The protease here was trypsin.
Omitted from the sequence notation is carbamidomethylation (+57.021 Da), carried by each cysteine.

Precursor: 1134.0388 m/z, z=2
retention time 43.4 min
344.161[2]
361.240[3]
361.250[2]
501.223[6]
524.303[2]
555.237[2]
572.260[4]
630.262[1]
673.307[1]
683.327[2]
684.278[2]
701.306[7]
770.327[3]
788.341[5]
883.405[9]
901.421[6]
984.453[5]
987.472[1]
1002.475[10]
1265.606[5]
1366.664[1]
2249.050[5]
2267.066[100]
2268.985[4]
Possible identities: {"ASNEVAESITPNDDATQYTIK": "very likely"}
Mods: none
Formula: C95H151N25O39
Error: +1.3 ppm
Matched intensity: 91%
Backbone bonds with an ion: 8 of 20
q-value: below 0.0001
Observed mass: 2266.063 Da
Fragment annotation: y3 (361.240), b5 (501.223), y4 (524.303), b6-17 (555.237), b6 (572.260), a7 (673.307), b7-17 (684.278), b7 (701.306), b8-18 (770.327), b8 (788.341), b9-18 (883.405), b9 (901.421), b10-18 (984.453), b10 (1002.475), y11 (1265.606), y12 (1366.664), parent (2267.066)